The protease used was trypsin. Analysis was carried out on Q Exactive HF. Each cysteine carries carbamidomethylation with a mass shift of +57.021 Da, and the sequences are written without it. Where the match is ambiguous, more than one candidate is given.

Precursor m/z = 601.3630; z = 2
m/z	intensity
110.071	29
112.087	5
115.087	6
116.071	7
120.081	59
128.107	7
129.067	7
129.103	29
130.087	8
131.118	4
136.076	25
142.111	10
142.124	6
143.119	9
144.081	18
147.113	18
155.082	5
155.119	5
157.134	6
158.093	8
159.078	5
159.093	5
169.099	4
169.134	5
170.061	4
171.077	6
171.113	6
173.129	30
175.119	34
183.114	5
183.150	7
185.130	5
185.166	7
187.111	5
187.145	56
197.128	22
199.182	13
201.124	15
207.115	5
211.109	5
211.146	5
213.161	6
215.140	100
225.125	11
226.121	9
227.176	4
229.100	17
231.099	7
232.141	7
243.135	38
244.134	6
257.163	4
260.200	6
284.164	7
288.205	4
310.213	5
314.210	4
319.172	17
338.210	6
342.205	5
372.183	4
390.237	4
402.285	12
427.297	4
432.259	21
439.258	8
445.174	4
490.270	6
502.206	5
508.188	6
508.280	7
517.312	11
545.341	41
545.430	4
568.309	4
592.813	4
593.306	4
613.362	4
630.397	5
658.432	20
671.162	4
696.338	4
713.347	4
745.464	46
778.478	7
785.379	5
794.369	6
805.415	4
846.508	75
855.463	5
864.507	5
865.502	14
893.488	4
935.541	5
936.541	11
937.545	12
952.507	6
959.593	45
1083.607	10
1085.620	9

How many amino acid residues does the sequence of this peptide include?
Residues: 11.

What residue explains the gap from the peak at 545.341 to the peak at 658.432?
The distance between the peaks is 113.091, which fits the residue mass of leucine or isoleucine (L/I), 113.084.

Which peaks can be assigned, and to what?
| m/z | ion |
|---|---|
| 175.119 | y1 |
| 232.141 | y2 |
| 319.172 | y3 |
| 432.259 | y4 |
| 545.341 | y5 |
| 658.432 | y6 |
| 745.464 | y7 |
| 846.508 | y8 |
| 959.593 | y9 |
| 243.135 | b2 |
| 158.093 | y1-NH3 |
| 225.125 | b2-H2O |
| 338.210 | b3-H2O |
| 439.258 | b4-H2O |
| 215.140 | a2 |
| 314.210 | int(SIL) |
| 427.297 | int(SILL) |
| 112.087 | immonium R-NH3 |

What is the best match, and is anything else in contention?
{"EIITSILLSGR": "firm"}

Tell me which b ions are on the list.
b2.

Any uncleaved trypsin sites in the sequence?
Count: 0.

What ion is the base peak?
The peak at m/z 215.140 is assigned to a2, which represents the first 2 residues (EI), charge 1+, minus CO.

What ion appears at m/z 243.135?
Peak at m/z 243.135, assigned b2: the first 2 residues (EI), charge 1+.